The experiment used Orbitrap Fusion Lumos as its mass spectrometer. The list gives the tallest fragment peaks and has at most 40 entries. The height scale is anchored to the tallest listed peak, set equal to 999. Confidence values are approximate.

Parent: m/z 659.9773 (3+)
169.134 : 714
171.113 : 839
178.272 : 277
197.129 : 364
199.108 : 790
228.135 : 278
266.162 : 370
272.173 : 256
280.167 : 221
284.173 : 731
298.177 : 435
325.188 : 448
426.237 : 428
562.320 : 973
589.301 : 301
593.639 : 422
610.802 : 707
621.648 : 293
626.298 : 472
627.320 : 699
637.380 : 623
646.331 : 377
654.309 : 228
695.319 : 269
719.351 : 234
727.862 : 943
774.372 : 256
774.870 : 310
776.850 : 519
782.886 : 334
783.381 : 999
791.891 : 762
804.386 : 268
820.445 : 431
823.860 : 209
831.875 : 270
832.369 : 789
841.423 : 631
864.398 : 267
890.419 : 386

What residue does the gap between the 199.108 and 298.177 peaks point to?
Here the gap is 99.069, a match for valine (V) with its residue mass of 99.068.

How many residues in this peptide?
The peptide has 16 residues.

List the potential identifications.
TPVQYSQQQNS(ph)PQKHK
Estimated confidence: secure

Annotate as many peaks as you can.
169.134 int. PV-CO; 171.113 a2; 197.129 int. PV; 199.108 b2; 228.135 int. VQ; 266.162 y2-H2O; 280.167 b3-H2O; 284.173 y2; 298.177 b3; 325.188 int. PVQ; 426.237 b4; 589.301 b5; 626.298 y15+++; 627.320 precursor-H3PO4+++; 637.380 y5; 646.331 y11-H3PO4++; 654.309 precursor-NH3+++; 695.319 y11++; 727.862 y12-H3PO4++; 776.850 y12++; 791.891 y13-H3PO4++; 804.386 b7; 820.445 y7-H3PO4; 831.875 y13-H2O++; 832.369 y13-NH3++; 841.423 y14-H3PO4++; 890.419 y14++